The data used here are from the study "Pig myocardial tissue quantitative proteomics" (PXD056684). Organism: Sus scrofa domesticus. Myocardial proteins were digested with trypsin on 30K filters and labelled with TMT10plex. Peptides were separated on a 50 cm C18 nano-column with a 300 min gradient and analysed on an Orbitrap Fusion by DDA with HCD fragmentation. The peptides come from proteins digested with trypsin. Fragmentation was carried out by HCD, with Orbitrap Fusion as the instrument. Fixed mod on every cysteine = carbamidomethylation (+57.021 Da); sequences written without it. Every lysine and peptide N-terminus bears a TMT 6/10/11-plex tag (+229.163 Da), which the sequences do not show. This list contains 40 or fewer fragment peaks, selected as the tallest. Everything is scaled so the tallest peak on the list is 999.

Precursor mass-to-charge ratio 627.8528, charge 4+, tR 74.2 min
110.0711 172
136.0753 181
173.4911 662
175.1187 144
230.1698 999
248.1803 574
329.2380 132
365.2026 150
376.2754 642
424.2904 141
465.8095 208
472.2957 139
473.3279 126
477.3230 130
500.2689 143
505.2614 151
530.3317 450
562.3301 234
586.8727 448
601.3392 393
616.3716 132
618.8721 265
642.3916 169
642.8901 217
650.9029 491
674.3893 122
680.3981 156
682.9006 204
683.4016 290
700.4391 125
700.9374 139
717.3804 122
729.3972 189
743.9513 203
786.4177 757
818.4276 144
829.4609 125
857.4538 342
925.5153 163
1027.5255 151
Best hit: LEEAGGATSVQIEM(ox)NKK
Certainty: 0.99
Mods: oxidation on M14; Matched intensity: 60%; Bonds covered: 10 of 16; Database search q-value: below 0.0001; Precursor neutral mass: 2507.382 Da
Peak annotations: {"whole tag": 230.1698, "y1": 376.2754, "y3^2+": 424.2904, "b2": 472.2957, "y5-CH4SO^2+": 530.3317, "y5^2+": 562.3301, "y6-CH4SO^2+": 586.8727, "b3": 601.3392, "y6^2+": 618.8721, "y7-CH4SO^2+": 650.9029, "y7-NH3^2+": 674.3893, "y7^2+": 682.9006, "y7^2+ 13C": 683.4016, "b5": 729.3972, "b6": 786.4177, "a7": 829.4609, "b7": 857.4538, "b9-H2O": 1027.5255}